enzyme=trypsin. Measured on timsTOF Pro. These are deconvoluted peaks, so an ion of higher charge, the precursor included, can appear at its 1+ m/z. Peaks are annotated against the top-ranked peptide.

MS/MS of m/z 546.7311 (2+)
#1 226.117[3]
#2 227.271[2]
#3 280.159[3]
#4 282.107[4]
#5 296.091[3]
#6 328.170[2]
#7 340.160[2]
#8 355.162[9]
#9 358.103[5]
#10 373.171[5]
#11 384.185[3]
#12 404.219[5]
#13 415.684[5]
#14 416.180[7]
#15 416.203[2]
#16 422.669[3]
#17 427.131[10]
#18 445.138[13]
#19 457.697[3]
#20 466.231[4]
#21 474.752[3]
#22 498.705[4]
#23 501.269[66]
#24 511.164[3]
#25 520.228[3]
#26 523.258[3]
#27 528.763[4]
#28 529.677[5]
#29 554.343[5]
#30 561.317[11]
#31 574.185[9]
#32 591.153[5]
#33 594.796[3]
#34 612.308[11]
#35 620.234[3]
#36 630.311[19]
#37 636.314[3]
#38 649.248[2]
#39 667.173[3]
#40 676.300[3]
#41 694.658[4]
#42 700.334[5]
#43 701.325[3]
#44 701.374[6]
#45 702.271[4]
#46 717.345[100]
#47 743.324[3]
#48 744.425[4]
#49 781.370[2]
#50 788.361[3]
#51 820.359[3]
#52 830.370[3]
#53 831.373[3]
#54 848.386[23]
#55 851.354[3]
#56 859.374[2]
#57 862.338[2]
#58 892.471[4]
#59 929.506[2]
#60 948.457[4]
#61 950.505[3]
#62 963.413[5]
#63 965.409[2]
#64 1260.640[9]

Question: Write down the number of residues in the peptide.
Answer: 9 residues.

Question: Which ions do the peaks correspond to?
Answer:
y3	404.219
y4	501.269
y5	630.311
y6	717.345
y7	848.386
y8	963.413
y7-H2O	830.370
y7-NH3²⁺	416.180
b4-H2O	445.138
b5-H2O	574.185
internal PQ	226.117
internal EPQ	355.162
y7-H2O M+1	831.373

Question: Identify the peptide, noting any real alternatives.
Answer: EDMSEPQEK
Probability correct: 99%

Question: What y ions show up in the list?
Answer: y3, y4, y5, y6, y7 and y8.